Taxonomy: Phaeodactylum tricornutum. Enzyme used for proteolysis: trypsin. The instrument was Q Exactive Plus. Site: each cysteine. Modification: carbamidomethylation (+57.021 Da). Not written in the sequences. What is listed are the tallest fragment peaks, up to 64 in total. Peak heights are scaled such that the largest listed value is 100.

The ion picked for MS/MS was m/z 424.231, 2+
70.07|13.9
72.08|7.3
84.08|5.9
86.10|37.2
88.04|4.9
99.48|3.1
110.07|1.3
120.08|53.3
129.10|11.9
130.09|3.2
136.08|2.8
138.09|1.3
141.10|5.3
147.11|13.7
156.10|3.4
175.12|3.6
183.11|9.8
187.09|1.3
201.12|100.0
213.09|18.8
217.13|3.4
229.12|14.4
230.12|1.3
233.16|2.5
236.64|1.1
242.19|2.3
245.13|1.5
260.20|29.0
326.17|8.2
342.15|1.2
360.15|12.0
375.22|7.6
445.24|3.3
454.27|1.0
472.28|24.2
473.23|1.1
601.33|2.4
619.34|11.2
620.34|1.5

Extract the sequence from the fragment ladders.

The precursor appears at m/z 424.231 with charge 2+; its neutral mass is 846.447 Da.

Series: y; read from: C-terminus; start: water plus a proton (19.018):
y1 147.11: +128.09 = K
y2 260.20: +113.09 = L/I
y3 375.22: +115.02 = D
y4 472.28: +97.06 = P
y5 619.34: +147.06 = F
What is left from the last y ion to MH+: 228.11 = possibly D + L/I, or E + V (order not shown)

Sequence with mass gaps: (228.11 Da)FPDLK. L stands for leucine or isoleucine, which have the same mass.

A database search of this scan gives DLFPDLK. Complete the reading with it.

228.11 = DL (calculated 228.111)
Whole peptide: calculated 846.449 Da, measured 846.447.

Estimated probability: 98%
Assigned peaks:
147.11	y1
260.20	y2
375.22	y3
472.28	y4
236.64	y4^2+
619.34	y5
229.12	b2
129.10	y1-H2O
130.09	y1-NH3
242.19	y2-H2O
454.27	y4-H2O
601.33	y5-H2O
88.04	a1
201.12	a2
213.09	internal-PD
217.13	internal-FP-CO
245.13	internal-FP
326.17	internal-PDL
360.15	internal-FPD
70.07	imm(P)
84.08	imm(K-NH3)
86.10	imm(L/I)
120.08	imm(F)